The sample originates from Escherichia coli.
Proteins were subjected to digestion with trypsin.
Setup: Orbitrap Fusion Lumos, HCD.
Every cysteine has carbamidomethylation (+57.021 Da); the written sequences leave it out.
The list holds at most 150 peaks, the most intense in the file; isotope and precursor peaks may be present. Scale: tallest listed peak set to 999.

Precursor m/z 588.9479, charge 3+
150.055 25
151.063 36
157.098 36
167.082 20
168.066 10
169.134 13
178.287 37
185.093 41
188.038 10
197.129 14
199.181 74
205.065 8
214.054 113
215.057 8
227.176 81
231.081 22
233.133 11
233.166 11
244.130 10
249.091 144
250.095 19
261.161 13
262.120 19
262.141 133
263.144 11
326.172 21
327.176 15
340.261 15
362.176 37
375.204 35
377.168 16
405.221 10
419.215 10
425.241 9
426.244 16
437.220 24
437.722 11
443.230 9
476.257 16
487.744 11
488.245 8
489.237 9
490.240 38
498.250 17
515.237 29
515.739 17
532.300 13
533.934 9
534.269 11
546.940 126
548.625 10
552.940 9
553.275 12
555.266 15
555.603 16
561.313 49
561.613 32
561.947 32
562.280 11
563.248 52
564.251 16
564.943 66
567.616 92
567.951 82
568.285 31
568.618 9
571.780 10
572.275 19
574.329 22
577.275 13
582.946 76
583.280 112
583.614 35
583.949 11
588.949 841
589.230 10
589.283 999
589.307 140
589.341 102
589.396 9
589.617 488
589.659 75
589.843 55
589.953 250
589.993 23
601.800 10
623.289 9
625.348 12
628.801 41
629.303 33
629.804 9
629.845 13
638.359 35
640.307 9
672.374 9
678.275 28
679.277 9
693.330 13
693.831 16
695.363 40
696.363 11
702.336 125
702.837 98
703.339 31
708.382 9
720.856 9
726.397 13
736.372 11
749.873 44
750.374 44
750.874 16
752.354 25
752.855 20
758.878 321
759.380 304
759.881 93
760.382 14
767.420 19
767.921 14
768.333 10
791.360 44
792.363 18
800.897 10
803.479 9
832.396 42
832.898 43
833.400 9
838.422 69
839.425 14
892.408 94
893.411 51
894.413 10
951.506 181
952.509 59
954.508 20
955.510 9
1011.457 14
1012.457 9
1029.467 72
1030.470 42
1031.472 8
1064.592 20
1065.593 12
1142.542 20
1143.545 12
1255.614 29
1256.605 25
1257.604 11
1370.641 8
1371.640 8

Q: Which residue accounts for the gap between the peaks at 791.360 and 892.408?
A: A gap of 101.048 fits threonine (T), residue mass 101.048.

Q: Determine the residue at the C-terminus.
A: K, lysine.

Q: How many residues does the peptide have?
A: Peptide length = 14 residues.

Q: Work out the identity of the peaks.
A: b2-CH4SO at 185.093, b2-H2O at 231.081, internal-LF-CO at 233.166, y2-H2O at 244.130, b2 at 249.091, b2 13C at 250.095, internal-LF at 261.161, internal-FN at 262.120, y2 at 262.141, y2 13C at 263.144, b3 at 362.176, internal-LFN at 375.204, y3 at 377.168, b7^2 at 437.220, b7^2 13C at 437.722, b8^2 at 487.744, b8^2 13C at 488.245, y8^2 at 515.237, y8^2 13C at 515.739, y13^3 at 555.266, y13^3 13C at 555.603, y4 at 563.248, y4 13C at 564.251, p-CH4SO^3 at 567.616, p-CH4SO^3 13C at 567.951, p-CH4SO^3 13C2 at 568.285, p-CH4SO^3 13C3 at 568.618, y9^2 at 571.780, p-H2O^3 at 582.946, p-H2O^3 13C at 583.280, p-H2O^3 13C2 at 583.614, p-H2O^3 13C3 at 583.949, p^3 at 588.949, p^3 13C at 589.283, b10^2 at 601.800, b5 at 623.289, y10^2 at 628.801, y10^2 13C at 629.303, y10^2 13C2 at 629.804, b6-CH4SO at 672.374, y5 at 678.275, y5 13C at 679.277, y11-H2O^2 at 693.330, y11-H2O^2 13C at 693.831, y11^2 at 702.336, y11^2 13C at 702.837, y11^2 13C2 at 703.339, a6 at 708.382, b6 at 736.372, y12-H2O^2 at 749.873, y12-H2O^2 13C at 750.374, y12-H2O^2 13C2 at 750.874, b12^2 at 752.354, b12^2 13C at 752.855, y12^2 at 758.878, y12^2 13C at 759.380, y12^2 13C2 at 759.881, y12^2 13C3 at 760.382, y6 at 791.360, y6 13C at 792.363, y13^2 at 832.396, y13^2 13C at 832.898, y13^2 13C2 at 833.400, y7 at 892.408, y7 13C at 893.411, y7 13C2 at 894.413, y8-H2O at 1011.457, y8-H2O 13C at 1012.457, y8 at 1029.467, y8 13C at 1030.470, y8 13C2 at 1031.472, y9 at 1142.542, y9 13C at 1143.545, b11-NH3 at 1371.640

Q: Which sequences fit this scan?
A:
1) TM(+15.99)LFNIHTLDWDDK | 0.99